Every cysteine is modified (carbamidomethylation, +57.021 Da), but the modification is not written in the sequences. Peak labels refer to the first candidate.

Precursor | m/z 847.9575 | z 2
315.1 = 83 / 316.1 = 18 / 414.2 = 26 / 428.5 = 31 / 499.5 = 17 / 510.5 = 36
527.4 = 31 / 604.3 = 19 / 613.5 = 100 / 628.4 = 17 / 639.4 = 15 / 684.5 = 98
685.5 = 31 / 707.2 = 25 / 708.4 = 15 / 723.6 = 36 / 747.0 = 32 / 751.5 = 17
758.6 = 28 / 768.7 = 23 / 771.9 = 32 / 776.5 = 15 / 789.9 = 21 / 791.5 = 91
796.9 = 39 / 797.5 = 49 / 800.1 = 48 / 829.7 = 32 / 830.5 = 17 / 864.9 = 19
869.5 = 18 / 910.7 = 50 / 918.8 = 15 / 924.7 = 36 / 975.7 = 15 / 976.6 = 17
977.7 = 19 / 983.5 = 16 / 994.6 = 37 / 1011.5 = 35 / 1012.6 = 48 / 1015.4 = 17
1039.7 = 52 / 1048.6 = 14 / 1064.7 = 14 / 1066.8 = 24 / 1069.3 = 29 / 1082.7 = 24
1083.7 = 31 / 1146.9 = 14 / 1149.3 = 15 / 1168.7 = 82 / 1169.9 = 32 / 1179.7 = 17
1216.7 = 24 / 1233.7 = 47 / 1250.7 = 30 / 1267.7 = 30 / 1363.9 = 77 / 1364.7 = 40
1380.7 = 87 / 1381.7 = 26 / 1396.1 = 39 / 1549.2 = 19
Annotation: 613.5 y6, 684.5 y7, 1380.7 b13, 315.1 y3, 1168.7 y11, 1039.7 y10, 910.7 y9, 797.5 y8, 1011.5 b9, 428.5 y4, 527.4 b5, 685.5 y7 M+1, 1267.7 b12, 1250.7 b12-NH3, 414.2 b4, 1381.7 b13 M+1, 1082.7 b10, 1179.7 b11-NH3, 628.4 a6, 499.5 y5, 639.4 b6-NH3
Shortlist:
- NANNLEELIANALPAK | 99%
Modifications: none; Chemical formula: C73H123N21O25; Calculated monoisotopic mass: 1693.8999 Da; Error: +0.3 ppm; Matched intensity: 43%; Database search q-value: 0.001; Protein's organism: Acanthamoeba castellanii; Specificity: one end was not made by the enzyme; Residues the ladder does not order: N1-N4, P14-K16

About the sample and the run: Source species: Acanthamoeba castellanii. The study characterises extracellular vesicles released by the free-living amoeba Acanthamoeba castellanii and tests their effects on host cells. Vesicles purified from culture supernatant were profiled by label-free LC-MS/MS proteomics in a single run. Sample conditions: strain: ATCC 30010; material: extracellular vesicles from culture supernatant; medium: PYG medium (proteose peptone yeast extract glucose); extract: exosome-like vesicle protein, trypsin digest, desalted. The digesting enzyme was trypsin. Note that the data were acquired on LTQ Orbitrap with CID fragmentation. MS2 resolution: low (0.5 m/z tolerance).